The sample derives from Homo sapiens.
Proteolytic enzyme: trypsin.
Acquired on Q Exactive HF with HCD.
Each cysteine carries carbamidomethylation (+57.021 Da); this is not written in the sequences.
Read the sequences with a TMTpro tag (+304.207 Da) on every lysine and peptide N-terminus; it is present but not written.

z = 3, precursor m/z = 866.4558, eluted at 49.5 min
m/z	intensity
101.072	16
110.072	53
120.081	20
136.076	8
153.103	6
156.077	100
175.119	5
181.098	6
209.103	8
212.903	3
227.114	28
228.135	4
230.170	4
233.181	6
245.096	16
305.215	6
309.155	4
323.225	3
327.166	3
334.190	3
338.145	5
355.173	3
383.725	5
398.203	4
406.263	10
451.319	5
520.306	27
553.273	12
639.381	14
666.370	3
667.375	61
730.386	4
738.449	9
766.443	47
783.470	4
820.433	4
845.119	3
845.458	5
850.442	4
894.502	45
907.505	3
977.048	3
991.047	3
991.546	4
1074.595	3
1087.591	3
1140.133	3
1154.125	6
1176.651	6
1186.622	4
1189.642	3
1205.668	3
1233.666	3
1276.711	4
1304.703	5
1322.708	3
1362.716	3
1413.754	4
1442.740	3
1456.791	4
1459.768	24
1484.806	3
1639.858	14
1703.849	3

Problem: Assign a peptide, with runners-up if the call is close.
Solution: TNFVQPM[Oxidation]PGEGLRPSLPTQAH [secure, 99%]

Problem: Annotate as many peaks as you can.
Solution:
| m/z | ion |
|---|---|
| 101.072 | imm. Q |
| 110.072 | imm. H |
| 120.081 | imm. F |
| 156.077 | y1 |
| 209.103 | y2-H2O |
| 227.114 | y2 |
| 228.135 | int. VQ |
| 245.096 | int. PM[Oxidation] |
| 305.215 | cleaved tag |
| 309.155 | int. PTQ-H2O |
| 327.166 | int. PTQ |
| 338.145 | y3-NH3 |
| 355.173 | y3 |
| 398.203 | int. PTQA |
| 406.263 | b1 |
| 520.306 | b2 |
| 553.273 | y5 |
| 639.381 | a3 |
| 667.375 | b3 |
| 730.386 | y14^2 |
| 738.449 | a4 |
| 766.443 | b4 |
| 845.119 | p-CH4SO^3 |
| 845.458 | p-CH4SO^3+i |
| 850.442 | y8 |
| 894.502 | b5 |
| 991.546 | b6 |
| 1074.595 | b7-CH4SO |
| 1176.651 | y11 |
| 1362.716 | y13 |
| 1442.740 | y14-NH3 |
| 1459.768 | y14 |
| 1639.858 | y16-CH4SO |
| 1703.849 | y16 |

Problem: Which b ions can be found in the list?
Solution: b1, b2, b3, b4, b5 and b6.

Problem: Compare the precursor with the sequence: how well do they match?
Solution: The theoretical value, m/z 866.4537, yields a relative error of +2.4 ppm.

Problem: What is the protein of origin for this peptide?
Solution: E3 SUMO-protein ligase RanBP2 (RANBP2, P49792), residues 1004 to 1024.

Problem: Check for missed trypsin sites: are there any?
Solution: There are none.